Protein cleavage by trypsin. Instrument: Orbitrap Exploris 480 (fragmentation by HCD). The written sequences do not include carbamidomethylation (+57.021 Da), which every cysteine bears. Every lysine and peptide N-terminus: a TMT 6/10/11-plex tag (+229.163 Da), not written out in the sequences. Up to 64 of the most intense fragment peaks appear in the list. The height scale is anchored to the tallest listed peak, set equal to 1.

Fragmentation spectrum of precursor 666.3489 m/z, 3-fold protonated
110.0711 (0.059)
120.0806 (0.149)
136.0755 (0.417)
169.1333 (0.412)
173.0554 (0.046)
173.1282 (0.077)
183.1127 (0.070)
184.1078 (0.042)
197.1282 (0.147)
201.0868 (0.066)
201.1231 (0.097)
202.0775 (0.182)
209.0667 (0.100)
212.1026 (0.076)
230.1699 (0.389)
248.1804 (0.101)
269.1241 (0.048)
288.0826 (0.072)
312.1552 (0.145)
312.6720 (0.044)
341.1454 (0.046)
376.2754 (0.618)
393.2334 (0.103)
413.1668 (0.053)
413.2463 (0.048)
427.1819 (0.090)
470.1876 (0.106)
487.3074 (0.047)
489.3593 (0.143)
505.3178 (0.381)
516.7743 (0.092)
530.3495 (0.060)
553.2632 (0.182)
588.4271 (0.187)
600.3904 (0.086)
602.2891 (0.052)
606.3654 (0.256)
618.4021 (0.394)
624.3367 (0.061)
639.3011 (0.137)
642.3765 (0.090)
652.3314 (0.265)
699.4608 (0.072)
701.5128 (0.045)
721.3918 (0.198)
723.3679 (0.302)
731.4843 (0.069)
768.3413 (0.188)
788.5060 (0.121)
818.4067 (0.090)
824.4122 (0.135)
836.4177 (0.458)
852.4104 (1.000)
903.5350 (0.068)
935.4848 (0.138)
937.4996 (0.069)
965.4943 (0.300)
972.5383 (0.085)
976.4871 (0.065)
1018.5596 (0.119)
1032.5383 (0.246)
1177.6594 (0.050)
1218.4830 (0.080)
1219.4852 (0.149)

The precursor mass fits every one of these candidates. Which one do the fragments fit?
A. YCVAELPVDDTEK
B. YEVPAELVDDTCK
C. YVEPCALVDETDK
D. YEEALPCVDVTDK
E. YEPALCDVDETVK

A, which is YCVAELPVDDTEK. Looking at matched b and y ions, we get 14 for A, 2 for B, 5 for C, 2 for D and 2 for E.

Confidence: 0.99
Interpreted peaks: 136.0755 -> imm Y; 169.1333 -> int. PV-CO; 197.1282 -> int. PV; 201.0868 -> int. AE; 230.1699 -> intact tag; 312.1552 -> int. PVD; 376.2754 -> y_1; 393.2334 -> b_1; 427.1819 -> int. PVDD; 487.3074 -> y_2-H2O; 505.3178 -> y_2; 516.7743 -> y_7²⁺; 553.2632 -> b_2; 606.3654 -> y_3; 624.3367 -> a_3; 652.3314 -> b_3; 721.3918 -> y_4; 723.3679 -> b_4; 818.4067 -> y_5-H2O; 824.4122 -> a_5; 836.4177 -> y_5; 852.4104 -> b_5; 935.4848 -> y_6; 937.4996 -> a_6; 965.4943 -> b_6; 1032.5383 -> y_7